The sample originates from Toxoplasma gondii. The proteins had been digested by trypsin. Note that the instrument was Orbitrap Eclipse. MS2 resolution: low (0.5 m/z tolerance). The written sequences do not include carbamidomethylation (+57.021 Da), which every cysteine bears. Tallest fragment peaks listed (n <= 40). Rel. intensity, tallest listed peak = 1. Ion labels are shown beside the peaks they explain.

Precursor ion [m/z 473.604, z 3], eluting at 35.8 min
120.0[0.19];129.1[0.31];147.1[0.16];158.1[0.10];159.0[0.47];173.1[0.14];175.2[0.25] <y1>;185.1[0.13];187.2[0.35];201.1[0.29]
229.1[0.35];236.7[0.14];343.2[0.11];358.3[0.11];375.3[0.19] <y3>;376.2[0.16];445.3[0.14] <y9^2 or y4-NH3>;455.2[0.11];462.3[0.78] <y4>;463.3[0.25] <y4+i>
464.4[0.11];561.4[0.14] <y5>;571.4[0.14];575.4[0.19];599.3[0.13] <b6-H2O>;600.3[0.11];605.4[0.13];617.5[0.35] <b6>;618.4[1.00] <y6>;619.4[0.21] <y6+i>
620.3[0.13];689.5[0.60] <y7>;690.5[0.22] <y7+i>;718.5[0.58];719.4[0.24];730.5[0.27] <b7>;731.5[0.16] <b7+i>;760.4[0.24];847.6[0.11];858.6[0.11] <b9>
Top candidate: KNVTSSLAGVSSLR
Confidence: very strong, 99%
Backbone bonds with an ion: 7 of 13
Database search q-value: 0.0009
Organism: Toxoplasma gondii
Residues whose order the peaks leave open: K1-S6, S12-L13